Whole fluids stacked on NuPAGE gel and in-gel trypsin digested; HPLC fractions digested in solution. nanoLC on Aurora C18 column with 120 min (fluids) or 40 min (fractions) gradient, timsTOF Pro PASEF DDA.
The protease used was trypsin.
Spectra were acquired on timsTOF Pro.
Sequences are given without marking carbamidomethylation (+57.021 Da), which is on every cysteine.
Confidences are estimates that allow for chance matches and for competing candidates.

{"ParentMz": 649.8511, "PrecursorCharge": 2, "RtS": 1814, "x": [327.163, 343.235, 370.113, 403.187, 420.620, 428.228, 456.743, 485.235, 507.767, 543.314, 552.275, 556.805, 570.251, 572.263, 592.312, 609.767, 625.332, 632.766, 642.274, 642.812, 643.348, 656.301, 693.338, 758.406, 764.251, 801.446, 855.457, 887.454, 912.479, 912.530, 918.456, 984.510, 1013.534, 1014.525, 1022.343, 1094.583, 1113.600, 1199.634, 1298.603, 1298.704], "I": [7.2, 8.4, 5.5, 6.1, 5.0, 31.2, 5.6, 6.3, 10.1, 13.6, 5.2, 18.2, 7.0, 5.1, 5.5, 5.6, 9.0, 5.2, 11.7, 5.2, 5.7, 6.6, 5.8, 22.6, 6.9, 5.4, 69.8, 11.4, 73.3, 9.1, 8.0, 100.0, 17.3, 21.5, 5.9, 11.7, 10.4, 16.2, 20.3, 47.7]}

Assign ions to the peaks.
343.235 is y3 +PVK, 543.314 is y5 +EA, 758.406 is y8 +SGA, 855.457 is y9 +P, 428.228 is y9++, 912.479 is y10 +G, 456.743 is y10++, 1013.534 is y11 +T, 556.805 is y12++ +V, 1199.634 is y13 +S, 1094.583 is y12-H2O, 1298.704 is precursor

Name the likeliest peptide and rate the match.
VSVTGPSGAEAPVK, probability 99%

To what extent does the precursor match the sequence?
Against the calculated m/z of 649.8512, the error is -0.1 ppm.

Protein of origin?
Calponin-homology (CH) domain-containing protein (A0A8C7QYF2, Oncorhynchus mykiss), residues 569 to 582 (not unique: other genes encoding it, 10).

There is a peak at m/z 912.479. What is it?
m/z 912.479 corresponds to y10, i.e. the last 10 residues (GPSGAEAPVK), charge 1+.

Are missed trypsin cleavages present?
Zero.